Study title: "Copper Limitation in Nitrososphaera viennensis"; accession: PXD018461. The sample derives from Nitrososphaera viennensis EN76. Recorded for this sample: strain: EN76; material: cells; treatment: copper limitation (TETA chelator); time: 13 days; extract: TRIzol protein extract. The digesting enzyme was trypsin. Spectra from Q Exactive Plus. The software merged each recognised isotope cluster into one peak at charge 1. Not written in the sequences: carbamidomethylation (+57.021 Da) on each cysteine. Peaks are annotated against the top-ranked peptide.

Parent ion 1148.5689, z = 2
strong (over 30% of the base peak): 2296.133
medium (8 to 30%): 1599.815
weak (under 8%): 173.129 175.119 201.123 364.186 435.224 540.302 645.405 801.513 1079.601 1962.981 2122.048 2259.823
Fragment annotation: y1 +R = 175.12 | y5 = 645.41 | y6 +R = 801.51 | y8 +YD = 1079.60 | y12 = 1599.82 | b2 +TV = 201.12 | b3 +Y = 364.19 | b4 +A = 435.22 | a2 = 173.13 | precursor = 2296.13
Proposed peptides: {"TVYAFDYIEDYDRLILMR": 0.90}
Calculated monoisotopic mass: 2295.1246 Da | Mass error: -0.6 ppm | Intensity explained: 95% | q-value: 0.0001 | From protein: Probable tRNA pseudouridine synthase B (truB, A0A060HG65) | Residues whose order the peaks leave open: T1-V2, F5-D6, Y7-D10, Y11-D12, L14-M17